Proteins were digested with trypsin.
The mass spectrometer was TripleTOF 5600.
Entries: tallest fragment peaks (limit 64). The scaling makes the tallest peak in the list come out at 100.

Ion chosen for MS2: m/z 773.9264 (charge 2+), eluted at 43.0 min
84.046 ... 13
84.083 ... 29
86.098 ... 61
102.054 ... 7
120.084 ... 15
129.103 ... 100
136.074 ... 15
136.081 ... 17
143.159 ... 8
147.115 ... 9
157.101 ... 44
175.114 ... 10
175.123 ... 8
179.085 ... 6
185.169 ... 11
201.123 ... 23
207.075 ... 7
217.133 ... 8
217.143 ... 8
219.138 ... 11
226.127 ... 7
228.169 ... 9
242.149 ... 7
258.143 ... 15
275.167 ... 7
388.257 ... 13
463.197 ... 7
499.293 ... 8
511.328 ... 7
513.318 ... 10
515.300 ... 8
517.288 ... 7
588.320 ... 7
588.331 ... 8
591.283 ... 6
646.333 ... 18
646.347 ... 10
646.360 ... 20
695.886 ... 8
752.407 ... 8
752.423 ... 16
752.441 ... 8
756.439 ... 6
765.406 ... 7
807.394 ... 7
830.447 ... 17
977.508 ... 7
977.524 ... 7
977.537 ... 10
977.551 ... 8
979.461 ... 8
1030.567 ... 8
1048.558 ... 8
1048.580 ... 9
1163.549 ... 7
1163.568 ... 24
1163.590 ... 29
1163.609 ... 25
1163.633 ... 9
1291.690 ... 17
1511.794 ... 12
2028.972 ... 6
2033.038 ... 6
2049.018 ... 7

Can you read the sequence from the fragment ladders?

Precursor: m/z 773.9264; charge: 2+; neutral mass: 1545.838 Da.

Starting from water plus a proton (19.018), the y series reads from the C-terminus:
y1 147.115: +128.097 = K
y2 275.167: +128.052 = Q
y3 388.257: +113.090 = L/I
y4 517.288: +129.031 = E
y5 588.331: +71.043 = A
y7 830.447: +242.116 = a mass that would fit E + L/I, or N + Q
y8 977.524: +147.077 = F
y9 1048.558: +71.034 = A
y10 1163.590: +115.032 = D
y11 1291.690: +128.100 = K
From the final y ion to the whole peptide (MH+): 255.16 = a mass that would fit R + V

Take a proton (1.007) as the start and read the b series from the N-terminus:
b? 499.293: +498.286 = residues left unassigned
b? 1030.567: +531.274 = residues left unassigned

Sequence with mass gaps: [255.16]KDAF[242.116]AELQK. Mass does not tell L from I, so L stands for either.

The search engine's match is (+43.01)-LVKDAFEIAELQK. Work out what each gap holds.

- (+43.01)-LV: calculated 255.158, observed 255.16
- EI: calculated 242.127, observed 242.116
Total: 1545.840 Da calculated, 1545.838 Da from the precursor.

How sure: good, 90%
Annotated peaks:
* 86.098 = imm(L/I)
* 102.054 = imm(E)
* 129.103 = a1
* 147.115 = y1
* 228.169 = a2
* 258.143 = y2-NH3
* 275.167 = y2
* 388.257 = y3
* 499.293 = b4
* 517.288 = y4
* 588.331 = y5
* 646.347 = y11++
* 695.886 = y12++
* 765.406 = parent-NH3++
* 830.447 = y7
* 977.524 = y8
* 1030.567 = b9
* 1048.558 = y9
* 1163.590 = y10
* 1291.690 = y11